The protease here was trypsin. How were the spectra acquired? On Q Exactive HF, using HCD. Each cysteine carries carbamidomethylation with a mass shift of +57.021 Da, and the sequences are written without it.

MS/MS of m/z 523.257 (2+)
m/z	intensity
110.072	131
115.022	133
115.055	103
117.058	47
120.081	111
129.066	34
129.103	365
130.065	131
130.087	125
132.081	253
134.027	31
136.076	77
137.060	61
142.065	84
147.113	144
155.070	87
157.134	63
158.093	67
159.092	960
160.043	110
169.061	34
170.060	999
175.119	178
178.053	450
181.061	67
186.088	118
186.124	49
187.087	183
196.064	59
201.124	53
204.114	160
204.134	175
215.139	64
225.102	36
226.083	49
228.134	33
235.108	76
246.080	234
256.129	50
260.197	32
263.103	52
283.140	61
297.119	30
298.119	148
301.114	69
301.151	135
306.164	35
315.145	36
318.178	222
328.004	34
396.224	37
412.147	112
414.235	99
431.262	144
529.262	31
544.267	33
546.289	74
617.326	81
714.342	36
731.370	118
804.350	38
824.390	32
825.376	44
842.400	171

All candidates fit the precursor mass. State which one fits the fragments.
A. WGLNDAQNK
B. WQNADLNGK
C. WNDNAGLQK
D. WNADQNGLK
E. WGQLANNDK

Choice B (WQNADLNGK).

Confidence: 99%
Explained peaks: 147.113 (y1 +K), 204.134 (y2 +G), 318.178 (y3 +N), 431.262 (y4 +L), 546.289 (y5 +D), 617.326 (y6 +A), 731.370 (y7 +N), 315.145 (b2 +WQ), 129.103 (y1-H2O), 130.087 (y1-NH3), 186.124 (y2-H2O), 301.151 (y3-NH3), 414.235 (y4-NH3), 529.262 (y5-NH3), 714.342 (y7-NH3), 842.400 (y8-NH3), 298.119 (b2-NH3), 301.114 (internal-NAD), 159.092 (imm. W)